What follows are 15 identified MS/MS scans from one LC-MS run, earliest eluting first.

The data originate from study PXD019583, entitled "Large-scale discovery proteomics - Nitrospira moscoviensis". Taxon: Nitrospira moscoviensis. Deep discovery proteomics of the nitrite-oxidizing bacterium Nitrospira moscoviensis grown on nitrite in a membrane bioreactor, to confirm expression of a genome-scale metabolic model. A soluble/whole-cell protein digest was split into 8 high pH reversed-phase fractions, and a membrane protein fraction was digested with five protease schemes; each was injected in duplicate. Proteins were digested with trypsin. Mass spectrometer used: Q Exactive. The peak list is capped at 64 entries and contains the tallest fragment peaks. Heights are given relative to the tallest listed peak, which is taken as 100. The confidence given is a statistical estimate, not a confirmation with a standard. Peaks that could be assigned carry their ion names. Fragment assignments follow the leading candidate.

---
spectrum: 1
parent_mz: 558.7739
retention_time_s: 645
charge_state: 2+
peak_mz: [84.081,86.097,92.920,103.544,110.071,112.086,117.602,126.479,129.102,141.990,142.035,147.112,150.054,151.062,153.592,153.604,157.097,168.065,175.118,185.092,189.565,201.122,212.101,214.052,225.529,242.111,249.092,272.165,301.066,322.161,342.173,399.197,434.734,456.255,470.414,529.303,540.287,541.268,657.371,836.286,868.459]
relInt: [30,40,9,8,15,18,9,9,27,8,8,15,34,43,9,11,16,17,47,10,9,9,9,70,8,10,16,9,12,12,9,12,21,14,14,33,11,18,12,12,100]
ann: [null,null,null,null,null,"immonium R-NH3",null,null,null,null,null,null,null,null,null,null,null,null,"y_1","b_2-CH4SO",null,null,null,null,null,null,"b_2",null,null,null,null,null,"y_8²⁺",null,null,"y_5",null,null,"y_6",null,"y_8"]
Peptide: TM[+15.9949]PNQPSAVR
Est. probability: 0.90
Could also be: none in contention
Chemical formula: C45H77N15O16S | Share of listed intensity explained: 32% | Source protein: Pyrroline-5-carboxylate reductase (proC, A0A0K2G8X8) | Stretches of unproven order: T1-M2, P3-N4, P6-V9

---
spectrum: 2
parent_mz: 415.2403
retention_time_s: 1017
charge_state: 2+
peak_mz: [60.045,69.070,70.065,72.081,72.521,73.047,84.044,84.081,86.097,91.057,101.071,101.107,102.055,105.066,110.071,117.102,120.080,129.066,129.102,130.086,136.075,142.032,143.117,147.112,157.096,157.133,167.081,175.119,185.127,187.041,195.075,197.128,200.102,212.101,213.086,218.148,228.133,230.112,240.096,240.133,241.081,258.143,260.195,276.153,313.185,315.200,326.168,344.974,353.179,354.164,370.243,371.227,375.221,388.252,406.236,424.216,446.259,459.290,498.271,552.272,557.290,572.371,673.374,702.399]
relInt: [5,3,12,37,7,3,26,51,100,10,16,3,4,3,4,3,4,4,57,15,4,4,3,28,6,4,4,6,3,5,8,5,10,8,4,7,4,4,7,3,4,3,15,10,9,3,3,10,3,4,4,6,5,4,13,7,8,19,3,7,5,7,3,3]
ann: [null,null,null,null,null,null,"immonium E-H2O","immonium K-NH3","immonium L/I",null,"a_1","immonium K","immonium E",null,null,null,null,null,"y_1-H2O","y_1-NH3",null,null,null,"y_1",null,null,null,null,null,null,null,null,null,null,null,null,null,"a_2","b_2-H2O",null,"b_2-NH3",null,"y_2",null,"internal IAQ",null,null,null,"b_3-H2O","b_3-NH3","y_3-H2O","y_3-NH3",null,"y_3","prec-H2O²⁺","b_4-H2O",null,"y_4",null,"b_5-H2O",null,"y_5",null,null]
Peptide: QEIAQLK
Est. probability: 0.99
Could also be: none in contention
Chemical formula: C36H64N10O12 | Share of listed intensity explained: 63% | Source protein: non-specific protein-tyrosine kinase (NITMOv2_3413, A0A0K2GFR4) | Stretches of unproven order: Q1-E2

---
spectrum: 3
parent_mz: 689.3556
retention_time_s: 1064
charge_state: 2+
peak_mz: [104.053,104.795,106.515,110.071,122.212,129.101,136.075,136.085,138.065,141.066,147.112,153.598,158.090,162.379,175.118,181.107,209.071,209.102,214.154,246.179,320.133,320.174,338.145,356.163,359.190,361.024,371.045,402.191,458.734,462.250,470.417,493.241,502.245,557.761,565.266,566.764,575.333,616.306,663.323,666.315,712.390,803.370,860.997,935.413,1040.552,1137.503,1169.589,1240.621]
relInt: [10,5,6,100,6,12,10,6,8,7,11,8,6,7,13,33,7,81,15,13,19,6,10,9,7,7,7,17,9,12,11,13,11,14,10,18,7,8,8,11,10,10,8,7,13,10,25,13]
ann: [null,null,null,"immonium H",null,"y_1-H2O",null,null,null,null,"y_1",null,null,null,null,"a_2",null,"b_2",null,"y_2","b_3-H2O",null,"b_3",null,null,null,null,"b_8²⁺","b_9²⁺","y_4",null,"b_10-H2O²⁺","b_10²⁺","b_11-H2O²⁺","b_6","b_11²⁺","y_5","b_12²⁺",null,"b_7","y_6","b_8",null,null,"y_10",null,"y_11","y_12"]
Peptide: HAEGAVTHLSEVK
Est. probability: 0.99
Could also be: none in contention
Chemical formula: C59H96N18O20 | Share of listed intensity explained: 71% | Source protein: Metal-binding protein SmbP (smbP, A0A0K2GGB0) | Stretches of unproven order: G4-V6

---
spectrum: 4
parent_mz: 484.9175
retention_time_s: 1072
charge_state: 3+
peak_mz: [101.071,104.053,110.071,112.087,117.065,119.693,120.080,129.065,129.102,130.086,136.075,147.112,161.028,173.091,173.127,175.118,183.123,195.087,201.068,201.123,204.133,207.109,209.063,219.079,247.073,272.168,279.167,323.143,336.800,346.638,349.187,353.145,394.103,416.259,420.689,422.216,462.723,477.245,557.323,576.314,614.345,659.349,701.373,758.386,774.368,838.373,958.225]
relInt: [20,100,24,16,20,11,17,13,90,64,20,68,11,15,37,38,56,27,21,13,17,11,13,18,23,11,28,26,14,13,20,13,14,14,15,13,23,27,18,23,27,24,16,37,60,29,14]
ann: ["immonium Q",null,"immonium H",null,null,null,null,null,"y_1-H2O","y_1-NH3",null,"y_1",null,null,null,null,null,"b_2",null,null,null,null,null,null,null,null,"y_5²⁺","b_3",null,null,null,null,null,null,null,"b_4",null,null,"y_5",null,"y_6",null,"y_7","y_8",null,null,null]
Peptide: GHQVTTAGSGPEALK
Est. probability: 0.99
Could also be: none in contention
Chemical formula: C61H101N19O22 | Share of listed intensity explained: 37% | Source protein: Transcriptional regulatory protein ZraR (zraR, A0A0K2GHG5) | Stretches of unproven order: G1-H2, T5-A7, P11-L14

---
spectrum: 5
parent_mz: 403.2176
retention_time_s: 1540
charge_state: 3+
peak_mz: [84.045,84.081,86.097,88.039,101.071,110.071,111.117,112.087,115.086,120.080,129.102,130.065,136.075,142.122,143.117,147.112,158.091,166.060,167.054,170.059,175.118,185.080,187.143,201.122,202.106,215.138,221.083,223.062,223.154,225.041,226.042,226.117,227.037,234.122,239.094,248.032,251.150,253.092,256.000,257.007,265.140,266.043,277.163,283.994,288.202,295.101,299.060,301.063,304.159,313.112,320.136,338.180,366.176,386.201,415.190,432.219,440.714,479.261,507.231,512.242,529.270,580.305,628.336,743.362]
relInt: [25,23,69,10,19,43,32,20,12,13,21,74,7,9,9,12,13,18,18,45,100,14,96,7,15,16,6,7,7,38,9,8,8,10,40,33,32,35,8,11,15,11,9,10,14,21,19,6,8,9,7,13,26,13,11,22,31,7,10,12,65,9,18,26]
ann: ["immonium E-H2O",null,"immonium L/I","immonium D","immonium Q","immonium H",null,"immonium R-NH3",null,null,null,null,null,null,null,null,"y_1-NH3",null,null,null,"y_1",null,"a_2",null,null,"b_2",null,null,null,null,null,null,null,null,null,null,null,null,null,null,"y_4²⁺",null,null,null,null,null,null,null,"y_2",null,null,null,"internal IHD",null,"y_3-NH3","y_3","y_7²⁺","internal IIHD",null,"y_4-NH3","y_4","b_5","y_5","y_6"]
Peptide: TIIHDVPQER
Est. probability: 0.99
Could also be: none in contention
Chemical formula: C52H86N16O17 | Share of listed intensity explained: 48% | Source protein: Glycoside hydrolase, family 57 (NITMOv2_3743, A0A0K2GH10) | Stretches of unproven order: T1-I2

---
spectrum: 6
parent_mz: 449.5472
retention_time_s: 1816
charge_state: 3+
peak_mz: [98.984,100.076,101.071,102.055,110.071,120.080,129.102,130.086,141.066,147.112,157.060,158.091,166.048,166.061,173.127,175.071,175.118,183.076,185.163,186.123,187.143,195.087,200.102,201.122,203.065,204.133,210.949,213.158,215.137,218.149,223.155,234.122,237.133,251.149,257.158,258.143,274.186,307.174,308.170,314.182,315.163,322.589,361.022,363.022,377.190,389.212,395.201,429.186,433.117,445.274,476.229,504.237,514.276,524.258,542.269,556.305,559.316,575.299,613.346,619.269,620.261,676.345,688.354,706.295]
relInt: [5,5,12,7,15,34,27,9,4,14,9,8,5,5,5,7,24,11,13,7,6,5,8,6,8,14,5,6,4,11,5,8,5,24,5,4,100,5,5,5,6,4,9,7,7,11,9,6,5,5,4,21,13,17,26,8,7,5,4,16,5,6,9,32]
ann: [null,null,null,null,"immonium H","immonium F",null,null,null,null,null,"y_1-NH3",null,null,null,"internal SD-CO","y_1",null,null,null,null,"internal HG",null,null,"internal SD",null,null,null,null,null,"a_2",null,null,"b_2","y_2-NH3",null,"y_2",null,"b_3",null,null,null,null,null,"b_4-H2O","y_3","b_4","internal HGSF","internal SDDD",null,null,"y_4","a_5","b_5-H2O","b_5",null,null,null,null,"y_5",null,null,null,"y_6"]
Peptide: LHGSFVSDDDVR
Est. probability: 0.99
Could also be: none in contention
Chemical formula: C57H87N17O21 | Share of listed intensity explained: 57% | Source protein: DNA translocase FtsK 2 (ftsK, A0A0K2G7I9) | Stretches of unproven order: L1-H2

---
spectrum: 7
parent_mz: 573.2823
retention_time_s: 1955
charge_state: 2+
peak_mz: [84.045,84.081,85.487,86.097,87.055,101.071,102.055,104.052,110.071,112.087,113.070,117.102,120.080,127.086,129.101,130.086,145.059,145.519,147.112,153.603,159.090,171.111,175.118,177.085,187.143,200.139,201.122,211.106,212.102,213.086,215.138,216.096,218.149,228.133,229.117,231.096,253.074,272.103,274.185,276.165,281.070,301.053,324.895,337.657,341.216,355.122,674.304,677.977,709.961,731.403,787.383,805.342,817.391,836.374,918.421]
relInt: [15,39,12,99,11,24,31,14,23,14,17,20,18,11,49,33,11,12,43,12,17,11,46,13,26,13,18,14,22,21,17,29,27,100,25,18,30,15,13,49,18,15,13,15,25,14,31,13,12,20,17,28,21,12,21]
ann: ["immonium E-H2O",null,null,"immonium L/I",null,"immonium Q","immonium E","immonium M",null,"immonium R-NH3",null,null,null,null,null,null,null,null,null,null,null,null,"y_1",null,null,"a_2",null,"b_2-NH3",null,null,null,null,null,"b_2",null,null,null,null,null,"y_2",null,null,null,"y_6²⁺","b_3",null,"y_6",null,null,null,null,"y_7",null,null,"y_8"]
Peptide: VQIMPEGDTR
Est. probability: 0.99
Could also be: none in contention
Chemical formula: C47H80N14O17S | Share of listed intensity explained: 41% | Source protein: Catalase (katA, A0A0K2G6D1) | Stretches of unproven order: V1-Q2, P5-D8

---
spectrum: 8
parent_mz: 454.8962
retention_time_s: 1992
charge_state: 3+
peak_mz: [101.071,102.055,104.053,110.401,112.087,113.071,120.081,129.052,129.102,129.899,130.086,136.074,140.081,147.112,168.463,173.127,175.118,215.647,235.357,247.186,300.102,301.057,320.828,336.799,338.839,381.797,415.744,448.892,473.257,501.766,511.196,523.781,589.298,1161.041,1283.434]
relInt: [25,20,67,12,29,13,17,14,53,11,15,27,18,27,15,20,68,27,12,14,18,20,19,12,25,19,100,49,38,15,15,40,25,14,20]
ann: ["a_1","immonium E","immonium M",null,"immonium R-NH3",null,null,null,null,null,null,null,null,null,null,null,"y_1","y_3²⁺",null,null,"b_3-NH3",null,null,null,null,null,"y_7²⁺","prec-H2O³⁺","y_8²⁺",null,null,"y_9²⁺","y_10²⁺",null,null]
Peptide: QGMTDGLTEVRR
Est. probability: 0.99
Could also be: none in contention
Chemical formula: C54H95N19O20S | Share of listed intensity explained: 54% | Source protein: Uncharacterized protein (NITMOv2_4420, A0A0K2GIM0) | Stretches of unproven order: Q1-G2, G6-E9, V10-R11

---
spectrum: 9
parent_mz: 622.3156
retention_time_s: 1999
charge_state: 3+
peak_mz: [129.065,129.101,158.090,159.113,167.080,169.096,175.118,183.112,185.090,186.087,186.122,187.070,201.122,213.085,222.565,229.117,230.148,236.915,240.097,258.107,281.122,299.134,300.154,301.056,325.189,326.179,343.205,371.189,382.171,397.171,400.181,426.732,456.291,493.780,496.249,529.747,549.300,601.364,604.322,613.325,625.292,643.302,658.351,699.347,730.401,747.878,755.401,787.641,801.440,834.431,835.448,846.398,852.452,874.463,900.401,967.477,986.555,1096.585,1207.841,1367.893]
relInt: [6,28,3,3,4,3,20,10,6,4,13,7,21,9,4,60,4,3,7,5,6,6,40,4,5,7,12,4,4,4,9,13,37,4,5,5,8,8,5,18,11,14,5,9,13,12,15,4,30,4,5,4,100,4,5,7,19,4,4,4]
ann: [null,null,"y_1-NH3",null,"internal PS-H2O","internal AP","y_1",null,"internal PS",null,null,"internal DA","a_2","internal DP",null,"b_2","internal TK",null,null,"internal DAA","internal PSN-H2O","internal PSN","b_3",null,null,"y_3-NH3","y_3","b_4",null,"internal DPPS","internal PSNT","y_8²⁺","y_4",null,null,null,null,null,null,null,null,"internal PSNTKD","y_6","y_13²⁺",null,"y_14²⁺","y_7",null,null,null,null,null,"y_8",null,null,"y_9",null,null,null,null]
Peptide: IDAAPSNTKDPPSDLPAR
Est. probability: 0.99
Could also be: none in contention
Chemical formula: C79H129N23O29 | Share of listed intensity explained: 64% | Source protein: Uncharacterized protein (NITMOv2_3342, A0A0K2GFJ7) | Stretches of unproven order: I1-D2, S6-K9, S13-D14, P16-A17

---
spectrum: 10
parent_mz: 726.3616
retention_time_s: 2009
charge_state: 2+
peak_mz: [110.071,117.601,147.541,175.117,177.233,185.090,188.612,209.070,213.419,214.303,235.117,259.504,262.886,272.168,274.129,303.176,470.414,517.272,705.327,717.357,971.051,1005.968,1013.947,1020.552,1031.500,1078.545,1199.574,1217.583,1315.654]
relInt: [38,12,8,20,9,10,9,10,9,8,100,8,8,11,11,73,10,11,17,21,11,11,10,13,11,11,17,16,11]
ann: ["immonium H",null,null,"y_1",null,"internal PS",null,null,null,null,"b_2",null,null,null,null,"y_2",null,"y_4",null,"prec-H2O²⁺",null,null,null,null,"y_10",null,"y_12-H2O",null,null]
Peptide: HPSVASAEGVVDQR
Est. probability: 0.90
Could also be: none in contention
Chemical formula: C60H98N20O22 | Share of listed intensity explained: 59% | Source protein: Putative Heavy metal efflux system, outer membrane lipoprotein (NITMOv2_2614, A0A0K2GEK0) | Stretches of unproven order: H1-P2, S3-V4, A5-V10, V11-D12

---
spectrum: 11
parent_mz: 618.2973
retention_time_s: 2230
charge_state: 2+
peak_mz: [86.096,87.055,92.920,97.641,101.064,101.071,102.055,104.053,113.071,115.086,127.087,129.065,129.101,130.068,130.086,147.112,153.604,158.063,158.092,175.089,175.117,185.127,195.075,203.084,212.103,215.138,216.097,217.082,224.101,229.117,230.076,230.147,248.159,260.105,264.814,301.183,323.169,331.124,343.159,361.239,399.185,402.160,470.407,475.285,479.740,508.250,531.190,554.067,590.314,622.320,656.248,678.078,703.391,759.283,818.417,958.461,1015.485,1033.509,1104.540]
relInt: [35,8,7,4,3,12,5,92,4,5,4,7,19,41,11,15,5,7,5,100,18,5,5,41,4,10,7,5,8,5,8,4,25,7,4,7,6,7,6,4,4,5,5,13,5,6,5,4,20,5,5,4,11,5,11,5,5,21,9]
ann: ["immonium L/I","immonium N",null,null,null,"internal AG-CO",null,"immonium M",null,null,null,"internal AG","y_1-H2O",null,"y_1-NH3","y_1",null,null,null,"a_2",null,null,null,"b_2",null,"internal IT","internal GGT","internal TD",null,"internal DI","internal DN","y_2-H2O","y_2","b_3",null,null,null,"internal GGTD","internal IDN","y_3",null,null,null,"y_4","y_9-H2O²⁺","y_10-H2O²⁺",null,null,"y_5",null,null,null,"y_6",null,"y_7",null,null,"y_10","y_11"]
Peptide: MAGGTDIDNITK
Est. probability: 0.99
Could also be: none in contention
Chemical formula: C50H86N14O20S | Share of listed intensity explained: 72% | Source protein: YjbQ family protein (NITMOv2_0798, A0A0K2G8E6) | Stretches of unproven order: G4-T5

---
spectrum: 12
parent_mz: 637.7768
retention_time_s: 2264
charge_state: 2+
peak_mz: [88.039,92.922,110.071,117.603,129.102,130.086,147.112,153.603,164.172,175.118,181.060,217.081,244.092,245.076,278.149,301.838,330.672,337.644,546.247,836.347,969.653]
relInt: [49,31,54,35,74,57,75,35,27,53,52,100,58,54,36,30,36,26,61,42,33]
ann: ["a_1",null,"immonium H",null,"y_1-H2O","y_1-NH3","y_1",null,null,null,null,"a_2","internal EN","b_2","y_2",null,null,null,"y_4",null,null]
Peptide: DENELQHMMK
Est. probability: 0.90
Could also be: none in contention
Chemical formula: C51H83N15O19S2 | Share of listed intensity explained: 61% | Source protein: 1-deoxy-D-xylulose-5-phosphate synthase (dxs, A0A0K2G973) | Stretches of unproven order: D1-E2, N3-Q6, H7-M8

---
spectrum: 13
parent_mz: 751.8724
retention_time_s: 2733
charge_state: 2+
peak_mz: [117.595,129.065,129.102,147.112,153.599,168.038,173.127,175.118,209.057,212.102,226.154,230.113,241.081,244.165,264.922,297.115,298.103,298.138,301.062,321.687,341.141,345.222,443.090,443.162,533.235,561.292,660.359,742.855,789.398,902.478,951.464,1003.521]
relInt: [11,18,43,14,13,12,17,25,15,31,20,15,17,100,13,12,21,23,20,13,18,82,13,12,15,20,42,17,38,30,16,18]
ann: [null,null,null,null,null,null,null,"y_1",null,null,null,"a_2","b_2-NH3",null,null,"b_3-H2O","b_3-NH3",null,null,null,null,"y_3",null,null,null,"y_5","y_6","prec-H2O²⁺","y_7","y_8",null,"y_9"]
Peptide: QEGANTLEVTDGIR
Est. probability: 0.90
Could also be: none in contention
Chemical formula: C61H103N19O25 | Share of listed intensity explained: 44% | Source protein: RND-type permease AcrB (acrB, A0A0K2GAM3) | Stretches of unproven order: Q1-N5, T10-D11, G12-I13

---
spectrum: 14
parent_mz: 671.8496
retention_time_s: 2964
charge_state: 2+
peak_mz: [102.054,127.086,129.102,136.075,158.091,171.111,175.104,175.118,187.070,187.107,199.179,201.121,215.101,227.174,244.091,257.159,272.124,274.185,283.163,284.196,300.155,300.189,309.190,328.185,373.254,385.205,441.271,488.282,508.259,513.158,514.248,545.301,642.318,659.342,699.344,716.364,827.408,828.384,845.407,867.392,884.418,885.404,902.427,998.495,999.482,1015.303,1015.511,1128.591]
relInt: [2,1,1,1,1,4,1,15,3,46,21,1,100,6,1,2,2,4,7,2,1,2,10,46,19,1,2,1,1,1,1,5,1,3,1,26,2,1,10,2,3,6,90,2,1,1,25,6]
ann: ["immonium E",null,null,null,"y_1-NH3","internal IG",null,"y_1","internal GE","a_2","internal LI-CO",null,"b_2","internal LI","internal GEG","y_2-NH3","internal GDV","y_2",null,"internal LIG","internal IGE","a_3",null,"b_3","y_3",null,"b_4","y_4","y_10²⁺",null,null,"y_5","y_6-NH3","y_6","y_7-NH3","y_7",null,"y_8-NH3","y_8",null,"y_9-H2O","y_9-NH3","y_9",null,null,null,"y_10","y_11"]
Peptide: DVLIGEGNGDVVR
Est. probability: 0.99
Could also be: none in contention
Chemical formula: C56H95N17O21 | Share of listed intensity explained: 93% | Source protein: Putative Heavy metal efflux system, membrane fusion protein (NITMOv2_2615, A0A0K2GDK0) | Stretches of unproven order: D1-V2

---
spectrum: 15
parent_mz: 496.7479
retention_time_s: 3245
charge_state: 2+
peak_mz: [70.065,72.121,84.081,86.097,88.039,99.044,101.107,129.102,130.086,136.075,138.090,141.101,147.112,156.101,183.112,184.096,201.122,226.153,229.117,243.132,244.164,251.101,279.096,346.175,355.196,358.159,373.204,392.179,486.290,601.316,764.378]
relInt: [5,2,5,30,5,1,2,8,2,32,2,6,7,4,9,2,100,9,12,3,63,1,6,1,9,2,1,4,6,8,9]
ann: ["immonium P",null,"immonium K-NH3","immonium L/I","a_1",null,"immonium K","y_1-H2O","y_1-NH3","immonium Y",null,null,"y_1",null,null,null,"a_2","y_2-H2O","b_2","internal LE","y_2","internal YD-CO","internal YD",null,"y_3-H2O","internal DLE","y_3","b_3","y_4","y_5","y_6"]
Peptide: DLYDLEPK
Est. probability: 0.99
Could also be: none in contention
Chemical formula: C45H69N9O16 | Share of listed intensity explained: 92% | Source protein: Glutamine synthetase (glnA, A0A0K2G9R8) | Stretches of unproven order: D1-L2